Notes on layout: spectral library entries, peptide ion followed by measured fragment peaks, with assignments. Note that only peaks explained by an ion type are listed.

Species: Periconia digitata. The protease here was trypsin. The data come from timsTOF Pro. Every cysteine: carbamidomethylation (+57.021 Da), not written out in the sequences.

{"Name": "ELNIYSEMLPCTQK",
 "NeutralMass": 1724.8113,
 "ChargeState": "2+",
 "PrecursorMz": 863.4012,
 "mass": [633.299, 1093.486, 877.426, 616.289, 980.445, 1256.564, 746.384, 339.167, 628.782, 536.241, 1238.550, 854.897, 720.355, 1076.480, 1172.554],
 "intensity": [999, 943, 291, 271, 241, 212, 207, 203, 159, 145, 140, 121, 63, 61, 38],
 "assignment": ["y5", "y9", "y7", "b5-NH3", "b8", "y10", "y6", "b3-H2O", "y10++", "y4", "y10-H2O", "p-NH3++", "b6", "b9-NH3", "b10-H2O"]}
Confidence: near certain